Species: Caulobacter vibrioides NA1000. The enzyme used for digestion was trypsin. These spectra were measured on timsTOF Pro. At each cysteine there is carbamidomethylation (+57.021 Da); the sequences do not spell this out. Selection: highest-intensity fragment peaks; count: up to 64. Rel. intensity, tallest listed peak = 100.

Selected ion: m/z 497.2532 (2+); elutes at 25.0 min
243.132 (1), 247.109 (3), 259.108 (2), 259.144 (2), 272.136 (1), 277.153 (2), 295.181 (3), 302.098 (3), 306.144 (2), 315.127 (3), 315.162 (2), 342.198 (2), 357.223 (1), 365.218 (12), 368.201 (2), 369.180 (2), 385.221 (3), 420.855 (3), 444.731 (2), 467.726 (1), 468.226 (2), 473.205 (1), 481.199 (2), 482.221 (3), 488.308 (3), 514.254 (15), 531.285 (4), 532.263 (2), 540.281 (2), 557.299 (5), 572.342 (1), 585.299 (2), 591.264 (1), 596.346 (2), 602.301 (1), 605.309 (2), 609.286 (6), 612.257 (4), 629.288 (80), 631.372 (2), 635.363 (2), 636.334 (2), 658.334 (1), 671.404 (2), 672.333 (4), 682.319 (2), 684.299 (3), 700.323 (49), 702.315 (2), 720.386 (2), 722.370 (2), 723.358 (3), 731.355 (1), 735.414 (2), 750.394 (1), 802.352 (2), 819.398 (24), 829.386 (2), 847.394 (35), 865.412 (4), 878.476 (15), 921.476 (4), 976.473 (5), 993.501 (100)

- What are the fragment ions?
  {"365.22": "y3 +AFK", "609.29": "y5 +ED", "722.37": "y6 +L", "878.48": "y7 +R", "272.14": "b2 +DR", "385.22": "b3 +L", "514.25": "b4 +E", "629.29": "b5 +D", "700.32": "b6 +A", "847.39": "b7 +F", "277.15": "y2-NH3", "612.26": "b5-NH3", "306.14": "b5-H2O++", "682.32": "b6-H2O", "829.39": "b7-H2O", "357.22": "a3", "672.33": "a6", "819.40": "a7", "993.50": "p", "243.13": "int(LE)"}

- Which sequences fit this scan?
  DRLEDAFK, 99%